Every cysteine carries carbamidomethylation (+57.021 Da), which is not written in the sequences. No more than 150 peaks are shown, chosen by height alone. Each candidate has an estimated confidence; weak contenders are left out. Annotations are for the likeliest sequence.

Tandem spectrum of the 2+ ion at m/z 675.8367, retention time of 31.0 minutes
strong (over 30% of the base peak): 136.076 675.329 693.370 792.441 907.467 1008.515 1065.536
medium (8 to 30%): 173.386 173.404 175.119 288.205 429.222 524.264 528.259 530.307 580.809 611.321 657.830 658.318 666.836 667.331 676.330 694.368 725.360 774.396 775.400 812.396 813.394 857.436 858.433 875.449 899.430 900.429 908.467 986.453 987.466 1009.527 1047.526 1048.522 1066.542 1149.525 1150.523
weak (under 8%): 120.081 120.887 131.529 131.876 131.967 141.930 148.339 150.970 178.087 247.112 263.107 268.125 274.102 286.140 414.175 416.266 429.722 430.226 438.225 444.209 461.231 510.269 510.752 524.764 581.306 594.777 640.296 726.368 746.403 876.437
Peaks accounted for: 136.08 = imm. Y, 175.12 = y1+, 274.10 = internal GTD, 286.14 = b3+, 288.21 = y2+, 416.27 = y3+, 444.21 = b5+, 524.26 = y9-H2O++, 524.76 = y9-H2O++ iso1, 530.31 = y4+, 580.81 = y10-H2O++, 581.31 = y10-H2O++ iso1, 640.30 = b7-H2O+, 666.84 = p-H2O++, 693.37 = y5+, 694.37 = y5+ iso1, 792.44 = y6+, 907.47 = y7+, 908.47 = y7+ iso1, 1008.52 = y8+, 1009.53 = y8+ iso1, 1047.53 = y9-H2O+, 1048.52 = y9-H2O+ iso1, 1065.54 = y9+, 1066.54 = y9+ iso1
Call: GDIGTDVYNQLR, probability 0.99
Bond coverage: 9 of 11
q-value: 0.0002
Protein match: HTH-type transcriptional regulator McbR (mcbR2, A0A0D8FVQ8)
Location: 2-13
Organism: Ferrimicrobium acidiphilum
Residues whose order the peaks leave open: G1-I3

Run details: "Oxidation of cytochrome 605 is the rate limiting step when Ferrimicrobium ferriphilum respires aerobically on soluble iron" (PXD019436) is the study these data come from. The sample analysed here came from Ferrimicrobium acidiphilum DSM 19497. Sample details: run type: fraction series; strain: DSM 19497; material: cells; fraction: basic reverse phase fraction 07. Protease used: trypsin. MS2 spectra: HCD, acquired on Orbitrap Fusion.